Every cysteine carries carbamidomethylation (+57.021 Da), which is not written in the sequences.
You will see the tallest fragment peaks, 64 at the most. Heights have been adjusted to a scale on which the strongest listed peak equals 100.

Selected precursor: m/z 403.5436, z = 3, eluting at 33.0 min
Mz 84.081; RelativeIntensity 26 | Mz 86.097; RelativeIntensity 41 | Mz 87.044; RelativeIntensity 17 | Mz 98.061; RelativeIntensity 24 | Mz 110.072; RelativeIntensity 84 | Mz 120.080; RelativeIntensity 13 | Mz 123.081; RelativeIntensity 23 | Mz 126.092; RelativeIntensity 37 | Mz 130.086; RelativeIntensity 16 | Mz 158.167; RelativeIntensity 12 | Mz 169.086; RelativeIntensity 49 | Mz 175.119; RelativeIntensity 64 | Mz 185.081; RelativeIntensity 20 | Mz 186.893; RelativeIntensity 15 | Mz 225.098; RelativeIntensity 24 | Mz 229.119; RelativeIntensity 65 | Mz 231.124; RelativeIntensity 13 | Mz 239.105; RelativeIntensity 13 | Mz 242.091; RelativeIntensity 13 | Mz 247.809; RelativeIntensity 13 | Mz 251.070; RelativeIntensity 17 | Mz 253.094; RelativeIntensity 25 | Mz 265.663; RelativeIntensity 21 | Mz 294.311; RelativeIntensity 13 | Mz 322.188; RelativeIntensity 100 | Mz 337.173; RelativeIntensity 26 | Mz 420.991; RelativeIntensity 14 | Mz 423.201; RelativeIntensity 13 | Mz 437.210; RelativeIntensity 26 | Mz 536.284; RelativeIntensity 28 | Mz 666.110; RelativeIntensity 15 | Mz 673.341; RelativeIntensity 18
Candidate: DHK[+42.0106]LHVDFR
How sure: firm, 98%
Molecular formula: C54H81N17O15 | Share of listed intensity explained: 56% | Backbone bonds with an ion: 7 of 8 | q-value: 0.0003 | Protein match: Small ribosomal subunit protein mS40 (MRPS18B, Q9Y676) | Position in protein: 110-118 | Neutral mass: 1207.609 Da | Stretches of unproven order: D1-H2
Fragment ions: 86.10 [imm L/I], 110.07 [imm H], 120.08 [imm F], 126.09 [imm K(ac)-NH3], 175.12 [y1], 225.10 [a2], 253.09 [b2], 322.19 [y2], 337.17 [b5^2+], 423.20 [b3], 437.21 [y3], 536.28 [b4], 673.34 [b5]

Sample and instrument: The sample is from Homo sapiens. The sample was digested using trypsin. Data acquired on Q Exactive HF.